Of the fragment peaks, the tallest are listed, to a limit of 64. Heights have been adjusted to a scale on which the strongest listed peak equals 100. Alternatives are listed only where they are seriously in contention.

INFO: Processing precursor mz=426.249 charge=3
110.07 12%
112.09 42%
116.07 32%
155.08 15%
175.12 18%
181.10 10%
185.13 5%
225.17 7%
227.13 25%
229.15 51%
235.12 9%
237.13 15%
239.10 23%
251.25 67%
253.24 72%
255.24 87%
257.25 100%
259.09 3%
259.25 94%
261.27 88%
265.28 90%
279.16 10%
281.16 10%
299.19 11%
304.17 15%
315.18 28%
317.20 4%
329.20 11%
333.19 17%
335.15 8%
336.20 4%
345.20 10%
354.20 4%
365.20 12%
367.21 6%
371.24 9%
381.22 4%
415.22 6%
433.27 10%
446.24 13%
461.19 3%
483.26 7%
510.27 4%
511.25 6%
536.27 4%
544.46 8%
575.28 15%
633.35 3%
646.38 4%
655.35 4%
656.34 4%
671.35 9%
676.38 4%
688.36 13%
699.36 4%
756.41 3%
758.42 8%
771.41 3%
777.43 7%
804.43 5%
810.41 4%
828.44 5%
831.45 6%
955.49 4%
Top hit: [TMTpro]-QRLEEAAR
ID confidence: probable
Calculated monoisotopic mass: 1275.7220 Da
Matched intensity: 10%
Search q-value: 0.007
Neutral mass: 1275.725 Da
Identified fragments:
- 175.12: y1
- 317.20: y3
- 446.24: y4
- 575.28: y5
- 688.36: y6
- 433.27: b1
- 112.09: imm(R-NH3)

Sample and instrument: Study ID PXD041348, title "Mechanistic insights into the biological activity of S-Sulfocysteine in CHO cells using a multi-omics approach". Biological source: Cricetulus griseus. The sample: run type: fraction series; strain: CHO-K1 GS; material: cells; extract: tryptic peptides, high pH reversed-phase fraction; fraction: fraction 2. Protease for the digest: trypsin. Spectrometer: timsTOF Pro.